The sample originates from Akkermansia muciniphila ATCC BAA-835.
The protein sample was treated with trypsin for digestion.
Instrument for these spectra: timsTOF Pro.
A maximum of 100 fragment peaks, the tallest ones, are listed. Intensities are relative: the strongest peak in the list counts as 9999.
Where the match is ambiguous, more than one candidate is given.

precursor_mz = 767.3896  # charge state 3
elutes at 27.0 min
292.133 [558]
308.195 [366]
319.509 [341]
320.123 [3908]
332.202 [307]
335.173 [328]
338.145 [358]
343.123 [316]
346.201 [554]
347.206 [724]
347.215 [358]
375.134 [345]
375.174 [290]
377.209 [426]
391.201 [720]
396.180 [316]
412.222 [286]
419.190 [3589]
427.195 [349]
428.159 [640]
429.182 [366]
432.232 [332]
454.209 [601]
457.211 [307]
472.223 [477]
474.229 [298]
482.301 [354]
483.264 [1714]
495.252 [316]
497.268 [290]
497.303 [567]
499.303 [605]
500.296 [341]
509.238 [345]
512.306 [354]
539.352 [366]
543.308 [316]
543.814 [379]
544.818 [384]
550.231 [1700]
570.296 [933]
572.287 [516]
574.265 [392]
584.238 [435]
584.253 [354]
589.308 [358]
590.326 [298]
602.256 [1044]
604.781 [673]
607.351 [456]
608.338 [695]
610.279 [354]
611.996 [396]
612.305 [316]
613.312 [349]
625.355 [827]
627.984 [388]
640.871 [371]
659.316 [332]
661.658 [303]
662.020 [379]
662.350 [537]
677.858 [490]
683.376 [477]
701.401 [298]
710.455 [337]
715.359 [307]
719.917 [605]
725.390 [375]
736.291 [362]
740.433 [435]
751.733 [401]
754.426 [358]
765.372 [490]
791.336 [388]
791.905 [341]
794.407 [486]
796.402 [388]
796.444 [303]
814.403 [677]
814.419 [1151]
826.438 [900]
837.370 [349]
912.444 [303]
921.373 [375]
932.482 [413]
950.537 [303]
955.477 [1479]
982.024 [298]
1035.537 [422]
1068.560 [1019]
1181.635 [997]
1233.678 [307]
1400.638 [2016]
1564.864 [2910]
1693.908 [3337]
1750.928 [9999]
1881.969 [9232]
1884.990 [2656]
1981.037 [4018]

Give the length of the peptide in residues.
22 residues.

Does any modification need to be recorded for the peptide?
No modifications to list.

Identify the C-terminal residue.
K, lysine.

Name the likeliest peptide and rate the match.
DGFVMGEGAGVVILETLEHAQK
Match confidence: confident
Close rivals: none

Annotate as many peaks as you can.
292.133 a3, 320.123 b3, 338.145 int(EHA), 375.134 int(MGEG), 419.190 b4, 483.264 y4, 550.231 b5, 612.305 y5, 725.390 y6, 736.291 b7, 754.426 y14++, 826.438 y7, 921.373 b10, 932.482 y18-H2O++, 955.477 y8, 982.024 y19-H2O++, 1068.560 y9, 1181.635 y10, 1564.864 y15, 1693.908 y16, 1750.928 y17, 1881.969 y18, 1981.037 y19

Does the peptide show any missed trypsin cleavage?
No.

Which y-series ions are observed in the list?
y4, y5, y6, y7, y8, y9, y10, y14, y15, y16, y17, y18 and y19.